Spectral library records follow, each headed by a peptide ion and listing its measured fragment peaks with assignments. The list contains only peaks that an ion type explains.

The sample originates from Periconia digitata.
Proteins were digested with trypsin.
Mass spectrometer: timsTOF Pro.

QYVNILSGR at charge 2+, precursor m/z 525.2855
(264.1280 4) = a2
(274.1120 6) = b2-H2O
(319.1690 9) = y3
(373.1850 7) = b3-H2O
(374.1700 2) = b3-NH3
(391.1930 6) = b3
(432.2510 38) = y4
(488.2080 8) = b4-NH3
(505.2340 2) = b4
(528.3030 2) = y5-NH3
(545.3360 20) = y5
(601.2920 9) = b5-NH3
(618.3230 2) = b5
(642.3480 10) = y6-NH3
(659.3770 78) = y6
(713.3860 5) = b6-H2O
(740.4290 2) = y7-H2O
(741.4220 5) = y7-NH3
(758.4460 100) = y7
(921.5050 21) = y8
Estimated confidence: 99%